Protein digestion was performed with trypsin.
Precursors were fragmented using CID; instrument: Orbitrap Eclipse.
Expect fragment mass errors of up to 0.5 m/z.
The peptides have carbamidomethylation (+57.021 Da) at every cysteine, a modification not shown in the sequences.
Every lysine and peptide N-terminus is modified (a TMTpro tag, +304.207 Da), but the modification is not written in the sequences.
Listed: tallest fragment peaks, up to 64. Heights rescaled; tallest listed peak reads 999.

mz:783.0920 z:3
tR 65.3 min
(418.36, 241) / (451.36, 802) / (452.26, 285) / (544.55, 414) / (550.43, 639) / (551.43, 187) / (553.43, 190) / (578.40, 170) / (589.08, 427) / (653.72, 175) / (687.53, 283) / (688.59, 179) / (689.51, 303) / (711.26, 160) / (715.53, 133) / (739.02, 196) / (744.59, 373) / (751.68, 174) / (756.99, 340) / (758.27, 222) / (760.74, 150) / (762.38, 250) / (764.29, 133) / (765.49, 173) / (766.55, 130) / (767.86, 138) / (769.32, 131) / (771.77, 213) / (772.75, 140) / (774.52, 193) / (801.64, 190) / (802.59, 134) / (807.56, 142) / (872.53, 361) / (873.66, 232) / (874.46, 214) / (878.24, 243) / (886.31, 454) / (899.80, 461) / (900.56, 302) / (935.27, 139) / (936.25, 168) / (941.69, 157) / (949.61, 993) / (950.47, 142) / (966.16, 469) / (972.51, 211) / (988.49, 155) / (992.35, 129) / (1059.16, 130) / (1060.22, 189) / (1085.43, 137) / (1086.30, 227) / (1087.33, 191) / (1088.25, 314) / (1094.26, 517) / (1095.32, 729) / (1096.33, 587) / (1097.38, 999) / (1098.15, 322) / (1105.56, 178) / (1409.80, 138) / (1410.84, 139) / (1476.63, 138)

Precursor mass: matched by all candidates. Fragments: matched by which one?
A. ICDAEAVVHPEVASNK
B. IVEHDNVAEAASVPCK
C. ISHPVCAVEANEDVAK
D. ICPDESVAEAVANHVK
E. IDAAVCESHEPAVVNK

Candidate D: ICPDESVAEAVANHVK.

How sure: secure
Explained peaks: b1 418.36, y1 451.36, y1 iso1 452.26, y2 550.43, y2 iso1 551.43, b2 578.40, b8++ 589.08, y3 687.53, y4 801.64, y5 872.53, y5 iso1 873.66, b14++ 899.80, b6-H2O 988.49, b7 1105.56, y11-H2O 1410.84